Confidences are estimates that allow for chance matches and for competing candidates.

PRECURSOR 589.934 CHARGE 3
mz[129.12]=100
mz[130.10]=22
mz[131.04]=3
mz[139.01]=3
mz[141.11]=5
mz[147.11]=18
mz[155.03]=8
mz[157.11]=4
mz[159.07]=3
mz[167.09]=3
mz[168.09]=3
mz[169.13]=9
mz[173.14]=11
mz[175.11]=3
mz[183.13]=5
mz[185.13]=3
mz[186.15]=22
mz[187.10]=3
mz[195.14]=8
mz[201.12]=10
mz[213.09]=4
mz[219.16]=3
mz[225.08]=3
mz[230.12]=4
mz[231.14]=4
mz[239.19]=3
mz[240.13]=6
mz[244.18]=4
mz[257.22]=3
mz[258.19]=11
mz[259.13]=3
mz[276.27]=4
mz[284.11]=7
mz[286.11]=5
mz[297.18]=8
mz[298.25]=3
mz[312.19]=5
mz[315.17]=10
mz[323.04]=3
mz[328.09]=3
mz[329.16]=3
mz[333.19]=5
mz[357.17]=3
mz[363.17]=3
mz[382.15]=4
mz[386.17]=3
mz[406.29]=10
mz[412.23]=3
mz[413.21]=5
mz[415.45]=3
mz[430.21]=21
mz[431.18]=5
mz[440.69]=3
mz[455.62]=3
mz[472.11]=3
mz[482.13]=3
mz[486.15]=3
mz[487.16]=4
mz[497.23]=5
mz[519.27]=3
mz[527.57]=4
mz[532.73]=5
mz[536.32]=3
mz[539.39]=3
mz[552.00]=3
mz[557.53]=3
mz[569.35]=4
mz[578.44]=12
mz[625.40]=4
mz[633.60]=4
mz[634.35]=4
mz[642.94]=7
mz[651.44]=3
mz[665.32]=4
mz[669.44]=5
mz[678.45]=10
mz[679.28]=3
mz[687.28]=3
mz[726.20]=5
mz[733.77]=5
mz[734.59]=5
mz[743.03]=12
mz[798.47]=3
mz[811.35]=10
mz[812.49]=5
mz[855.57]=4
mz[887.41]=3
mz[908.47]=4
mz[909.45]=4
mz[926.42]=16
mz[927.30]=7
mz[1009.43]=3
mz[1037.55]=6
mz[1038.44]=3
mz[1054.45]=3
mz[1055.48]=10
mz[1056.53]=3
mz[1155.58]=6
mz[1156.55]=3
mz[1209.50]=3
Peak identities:
  129.12 y1-H2O
  147.11 y1
  169.13 b2-NH3
  186.15 b2
  258.19 b5^2 or y2-H2O
  276.27 y2
  315.17 b3
  333.19 y3
  386.17 b4
  406.29 y8-H3PO4^2
  430.21 y4 or b8^2
  578.44 y11-H3PO4^2
  669.44 b13-H3PO4^2
  678.45 y13-H3PO4^2 or y6-H2O
  743.03 y14-H3PO4^2
  811.35 b15^2 or y8-H3PO4
  909.45 y8
  926.42 y9-H3PO4
  927.30 y9-H3PO4 iso1
  1055.48 b10-NH3
  1056.53 b10-NH3 iso1
  1155.58 y11-H3PO4
  1156.55 y11-H3PO4 iso1
Call: GKEAETQDGRVS(ph)PGEK
Confidence: 0.99
Mods: phosphorylation on S12; Elemental formula: C68H115N22O31P; Protein: Periaxin (Prx, O55103); Residues whose order the peaks leave open: G1-K2, E5-D8, G9-P13

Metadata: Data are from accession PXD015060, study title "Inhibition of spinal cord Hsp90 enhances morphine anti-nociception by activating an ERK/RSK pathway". The biological source of the sample is Mus musculus. Tandem mass spectra were obtained on Orbitrap Fusion Lumos. Low-resolution MS/MS; allow 0.5 m/z on fragment masses.